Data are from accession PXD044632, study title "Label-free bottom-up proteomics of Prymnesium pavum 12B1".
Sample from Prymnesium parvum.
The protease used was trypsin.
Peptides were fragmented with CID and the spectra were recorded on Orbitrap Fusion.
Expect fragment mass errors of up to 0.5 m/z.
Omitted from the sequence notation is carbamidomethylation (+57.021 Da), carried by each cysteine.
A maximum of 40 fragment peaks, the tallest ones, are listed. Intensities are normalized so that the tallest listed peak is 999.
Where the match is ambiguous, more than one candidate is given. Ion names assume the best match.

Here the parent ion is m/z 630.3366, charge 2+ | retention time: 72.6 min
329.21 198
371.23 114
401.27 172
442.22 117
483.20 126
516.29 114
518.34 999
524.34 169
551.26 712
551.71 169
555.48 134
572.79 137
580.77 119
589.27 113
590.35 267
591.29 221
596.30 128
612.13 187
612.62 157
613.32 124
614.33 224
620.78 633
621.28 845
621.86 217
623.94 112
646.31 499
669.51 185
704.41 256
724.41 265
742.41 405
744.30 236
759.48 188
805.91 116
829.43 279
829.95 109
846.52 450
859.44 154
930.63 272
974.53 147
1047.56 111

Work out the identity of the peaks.
483.20 b6-18, 518.34 y4, 596.30 b7-18, 614.33 b7, 621.28 parent-18^2, 646.31 y5, 724.41 b8-18, 742.41 b8, 759.48 y6, 829.43 y7-17, 846.52 y7, 974.53 y9

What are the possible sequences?
VGEGASLQPFVR
Reliability: almost certain
Close rivals: none in contention

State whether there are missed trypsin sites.
Missed cleavages: none.